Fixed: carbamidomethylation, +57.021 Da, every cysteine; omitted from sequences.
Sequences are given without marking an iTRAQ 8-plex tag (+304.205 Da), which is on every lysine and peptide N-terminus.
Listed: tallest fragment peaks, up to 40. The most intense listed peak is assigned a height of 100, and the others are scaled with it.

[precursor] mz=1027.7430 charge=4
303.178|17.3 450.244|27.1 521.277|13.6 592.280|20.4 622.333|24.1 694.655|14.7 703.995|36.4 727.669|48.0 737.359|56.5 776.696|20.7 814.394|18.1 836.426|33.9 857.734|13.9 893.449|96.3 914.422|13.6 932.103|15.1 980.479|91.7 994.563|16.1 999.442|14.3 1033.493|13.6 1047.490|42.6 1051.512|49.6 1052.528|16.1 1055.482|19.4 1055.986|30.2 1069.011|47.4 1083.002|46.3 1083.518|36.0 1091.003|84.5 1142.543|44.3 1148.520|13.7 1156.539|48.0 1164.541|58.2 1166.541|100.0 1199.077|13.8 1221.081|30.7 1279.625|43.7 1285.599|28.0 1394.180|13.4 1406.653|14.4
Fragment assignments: 1166.541 [y11], 893.449 [y8], 980.479 [y9], 1091.003 [b17 2+], 1164.541 [b18 2+], 737.359 [y6], 1051.512 [y10], 1279.625 [y12], 836.426 [y7], 1221.081 [b19 2+], 1055.986 [b16 2+ 13C], 1285.599 [b20 2+], 450.244 [y3], 622.333 [y5], 1055.482 [b16 2+], 303.178 [y2], 1406.653 [b23-NH3 2+], 1148.520 [y11-H2O], 1033.493 [y10-H2O], 521.277 [y4]
Peptide matches:
  AVETDEAM[Dioxidation]AFSEQHNLAFIETSALDASGVDTAFQR, probability 40%
Neutral mass: 4106.943 Da

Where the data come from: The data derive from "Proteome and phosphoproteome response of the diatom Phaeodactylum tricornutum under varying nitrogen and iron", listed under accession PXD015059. In terms of species, the sample is from Phaeodactylum tricornutum. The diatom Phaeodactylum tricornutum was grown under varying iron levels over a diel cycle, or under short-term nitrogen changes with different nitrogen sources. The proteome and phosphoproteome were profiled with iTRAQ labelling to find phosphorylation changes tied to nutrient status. Recorded for this sample: material: cells. Digestion of the proteins employed trypsin. The peptides were measured on LTQ Orbitrap Velos.